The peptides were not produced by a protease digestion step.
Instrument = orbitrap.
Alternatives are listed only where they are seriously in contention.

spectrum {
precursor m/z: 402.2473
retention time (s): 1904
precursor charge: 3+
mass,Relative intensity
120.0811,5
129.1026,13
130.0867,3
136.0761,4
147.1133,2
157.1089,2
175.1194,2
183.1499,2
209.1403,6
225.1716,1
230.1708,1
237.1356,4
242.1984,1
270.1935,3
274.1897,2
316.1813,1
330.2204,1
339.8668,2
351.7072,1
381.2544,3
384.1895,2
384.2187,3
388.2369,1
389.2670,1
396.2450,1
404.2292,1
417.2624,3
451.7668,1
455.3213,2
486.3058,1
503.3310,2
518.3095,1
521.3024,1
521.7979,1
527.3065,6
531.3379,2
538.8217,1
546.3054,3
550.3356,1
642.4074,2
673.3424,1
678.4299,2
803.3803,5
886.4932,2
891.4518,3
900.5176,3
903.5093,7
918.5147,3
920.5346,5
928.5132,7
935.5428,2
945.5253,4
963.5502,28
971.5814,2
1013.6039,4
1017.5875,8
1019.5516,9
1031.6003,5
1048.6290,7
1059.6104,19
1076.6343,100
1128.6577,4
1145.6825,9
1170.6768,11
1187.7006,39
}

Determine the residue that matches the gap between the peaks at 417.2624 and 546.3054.
Gap: 129.0430 | Match: glutamate (E) | Residue mass: 129.0426

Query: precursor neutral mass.
1203.720 Da, obtained as 3 × (m/z − 1.00728).

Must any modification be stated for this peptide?
No modifications to list.

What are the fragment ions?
{"Imm-F": 120.0811, "y1-H2O": 129.1026, "y1-NH3": 130.0867, "y1": 147.1133, "a2": 242.1984, "b2": 270.1935, "y5++": 330.2204, "b5++": 351.7072, "a3": 389.2670, "prec-H2O+++": 396.2450, "b3": 417.2624, "y4-NH3": 486.3058, "y4": 503.3310, "a4": 518.3095, "b8-NH3++": 521.3024, "b4": 546.3054, "y5-NH3": 642.4074, "y7-NH3": 918.5147, "b7-NH3": 928.5132, "y7": 935.5428, "y8-NH3": 1031.6003, "y8": 1048.6290}

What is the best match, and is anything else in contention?
RLFERSRIK - near certain, 99%

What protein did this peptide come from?
Spectrin beta chain, erythrocytic (SPTB, P11277), residues 38 to 46 (other genes whose proteins hold it: 2).

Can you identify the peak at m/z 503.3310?
m/z 503.3310 = y4; the last 4 residues (SRIK), charge 1+.

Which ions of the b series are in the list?
b2, b3, b4 and b5.